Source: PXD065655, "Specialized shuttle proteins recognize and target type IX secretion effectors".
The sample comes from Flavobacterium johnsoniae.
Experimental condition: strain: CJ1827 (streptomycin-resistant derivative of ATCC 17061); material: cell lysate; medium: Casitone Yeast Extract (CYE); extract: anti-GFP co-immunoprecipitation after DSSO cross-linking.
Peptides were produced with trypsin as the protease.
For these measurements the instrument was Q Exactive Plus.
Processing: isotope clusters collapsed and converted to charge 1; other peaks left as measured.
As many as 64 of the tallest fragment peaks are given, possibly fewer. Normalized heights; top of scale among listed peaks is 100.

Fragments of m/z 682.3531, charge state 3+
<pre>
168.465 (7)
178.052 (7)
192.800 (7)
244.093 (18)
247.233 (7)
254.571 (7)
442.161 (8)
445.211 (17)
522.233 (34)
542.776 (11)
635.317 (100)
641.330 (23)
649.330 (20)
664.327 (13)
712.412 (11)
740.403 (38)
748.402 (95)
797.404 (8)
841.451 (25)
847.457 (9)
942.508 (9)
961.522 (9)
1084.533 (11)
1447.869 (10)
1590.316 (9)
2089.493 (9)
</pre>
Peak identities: int. EN (244.093), y4 (522.233), y5 (635.317), b11(2+) (649.330), y6 (748.402)
Leading candidate: (+42.01)-QTGENEQALRKILDMTR
Posterior probability: 0.55
Runners-up: QTGENEQALRK(+42.01)ILDMTR [0.05]
These differ only in where the modification sits.